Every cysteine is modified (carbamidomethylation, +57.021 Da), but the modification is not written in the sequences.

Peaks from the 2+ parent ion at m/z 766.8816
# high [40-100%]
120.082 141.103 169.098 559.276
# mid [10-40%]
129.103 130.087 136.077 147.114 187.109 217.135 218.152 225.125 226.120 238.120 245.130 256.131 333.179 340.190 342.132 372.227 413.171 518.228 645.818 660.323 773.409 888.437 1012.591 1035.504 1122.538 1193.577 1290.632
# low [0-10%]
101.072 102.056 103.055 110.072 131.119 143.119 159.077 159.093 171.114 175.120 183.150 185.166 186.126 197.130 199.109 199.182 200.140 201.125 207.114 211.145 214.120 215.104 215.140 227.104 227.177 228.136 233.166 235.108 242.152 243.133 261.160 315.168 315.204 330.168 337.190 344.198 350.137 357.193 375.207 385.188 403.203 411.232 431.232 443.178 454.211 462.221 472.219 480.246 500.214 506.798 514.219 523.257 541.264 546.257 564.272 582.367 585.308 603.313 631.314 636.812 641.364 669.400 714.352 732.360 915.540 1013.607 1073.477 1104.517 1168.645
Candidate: (+42.01)-SLPASFDLTPEDAK
Estimated confidence: 99%
PTMs: acetylation on the N-terminus
Elemental formula: C68H105N15O25
Error: +5.2 ppm
Share of listed intensity explained: 71%
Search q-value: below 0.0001
Source protein: Small ribosomal subunit protein uS2 (RPS0, O42817)
Stretches of unproven order: S1-L2
Interpreted peaks:
  102.056 a1
  120.082 imm F
  129.103 y1-H2O
  130.087 y1-NH3
  141.103 int PA-CO
  147.114 y1
  159.077 int AS
  169.098 int PA
  171.114 int TP-CO
  183.150 int LP-CO
  199.109 int TP
  200.140 y2-H2O
  201.125 y2-NH3
  207.114 int SF-CO
  211.145 int LP
  215.140 a2
  218.152 y2
  225.125 b2-H2O
  227.104 int PE
  235.108 int SF
  238.120 int PAS-H2O
  243.133 b2
  256.131 int PAS
  315.168 y3-H2O
  330.168 int DLT
  333.179 y3
  340.190 b3
  342.132 int PED
  350.137 int SFD
  403.203 int PASF
  413.171 int PEDA
  443.178 int TPED
  462.221 y4
  480.246 b5-H2O
  518.228 int PASFD
  541.264 y5-H2O
  559.276 y5
  631.314 int PASFDL
  636.812 y12-H2O++
  645.818 y12++
  660.323 y6
  773.409 y7
  888.437 y8
  1035.504 y9
  1122.538 y10
  1193.577 y11
  1290.632 y12

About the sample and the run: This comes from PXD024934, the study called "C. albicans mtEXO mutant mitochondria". Organism of origin: Candida albicans. Recorded for this sample: material: isolated mitochondria; extract: FASP trypsin digest. The proteins underwent trypsin digestion. Instrument used: LTQ Orbitrap Elite. Fragmentation used: HCD.